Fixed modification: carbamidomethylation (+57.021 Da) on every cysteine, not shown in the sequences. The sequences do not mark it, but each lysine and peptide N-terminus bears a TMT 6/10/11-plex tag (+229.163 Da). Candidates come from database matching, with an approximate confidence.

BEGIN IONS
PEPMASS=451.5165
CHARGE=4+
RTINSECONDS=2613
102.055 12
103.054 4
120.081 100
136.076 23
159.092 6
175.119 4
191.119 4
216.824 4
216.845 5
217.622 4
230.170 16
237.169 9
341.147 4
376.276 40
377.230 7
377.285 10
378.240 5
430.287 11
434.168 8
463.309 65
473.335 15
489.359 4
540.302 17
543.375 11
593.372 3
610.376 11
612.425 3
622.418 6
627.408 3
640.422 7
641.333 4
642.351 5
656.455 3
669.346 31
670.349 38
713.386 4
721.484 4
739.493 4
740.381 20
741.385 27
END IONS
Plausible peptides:
  TVIIEQSWGSPK (confidence 90%)
Mods: only the fixed ones
Chemical formula: C77[13C]8H137N17[15N]2O23
Precursor error: +1.4 ppm
Share of listed intensity explained: 22%
Observed mass: 1802.037 Da
Order not fixed by the main ion series: T1-V2, E5-S10
Matched peaks: 376.276 [y1], 473.335 [y2], 237.169 [y2++], 430.287 [b2], 543.375 [b3], 656.455 [b4], 102.055 [imm(E)], 159.092 [imm(W)], 230.170 [tag ion]

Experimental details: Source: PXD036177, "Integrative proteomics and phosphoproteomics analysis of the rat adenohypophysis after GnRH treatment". This sample is of Rattus norvegicus origin. Proteolysis was carried out with trypsin. Instrument: Q Exactive HF; fragmentation: HCD.